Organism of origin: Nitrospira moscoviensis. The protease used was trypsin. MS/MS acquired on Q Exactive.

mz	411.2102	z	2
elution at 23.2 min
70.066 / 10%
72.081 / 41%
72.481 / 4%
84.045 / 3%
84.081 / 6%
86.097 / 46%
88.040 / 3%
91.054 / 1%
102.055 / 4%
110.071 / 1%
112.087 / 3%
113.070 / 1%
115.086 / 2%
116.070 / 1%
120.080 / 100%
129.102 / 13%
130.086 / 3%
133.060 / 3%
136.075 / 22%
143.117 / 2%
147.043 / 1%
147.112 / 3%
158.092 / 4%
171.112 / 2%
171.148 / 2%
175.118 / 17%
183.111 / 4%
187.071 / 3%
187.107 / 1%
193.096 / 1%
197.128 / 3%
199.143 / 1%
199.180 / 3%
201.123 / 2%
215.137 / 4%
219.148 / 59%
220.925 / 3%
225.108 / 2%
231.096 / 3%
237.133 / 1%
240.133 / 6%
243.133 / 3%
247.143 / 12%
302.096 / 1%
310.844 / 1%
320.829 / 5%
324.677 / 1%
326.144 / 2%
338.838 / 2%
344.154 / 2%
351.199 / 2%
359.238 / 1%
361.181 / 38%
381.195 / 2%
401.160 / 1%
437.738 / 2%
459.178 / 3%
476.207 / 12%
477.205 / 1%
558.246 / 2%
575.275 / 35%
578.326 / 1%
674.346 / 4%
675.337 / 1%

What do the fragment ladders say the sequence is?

With a charge of 2+, the precursor at m/z 411.2102 amounts to 820.406 Da as a neutral molecule.

y-ion ladder, read starting at the C-terminus, from H2O plus a proton (19.018):
y1 175.118: +156.100 = R
y? 361.181: +186.063 = a gap (could be W, or A + D, or E + G, in either order)
y? 476.207: +115.026 = tentatively D
y? 575.275: +99.068 = V
y? 674.346: +99.071 = V
Remaining mass between the last y ion and MH+: 147.07 = F

These steps get as far as FVV<115.026><186.063>R, leaving the gaps open.

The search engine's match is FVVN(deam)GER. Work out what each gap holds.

The gap of 115.026 is N(deam), calculated 115.027.
The gap of 186.063 is GE, calculated 186.064.
The peptide's calculated mass is 820.408 Da.

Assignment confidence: 0.99
Fragment ions:
  175.118 y1
  361.181 y3
  476.207 y4
  575.275 y5
  674.346 y6
  247.143 b2
  158.092 y1-NH3
  344.154 y3-NH3
  459.178 y4-NH3
  558.246 y5-NH3
  219.148 a2
  171.148 internal VV-CO
  187.071 internal GE
  199.143 internal VV
  302.096 internal N(deam)GE
  72.081 Imm-V
  84.045 Imm-E-H2O
  102.055 Imm-E
  112.087 Imm-R-NH3
  120.080 Imm-F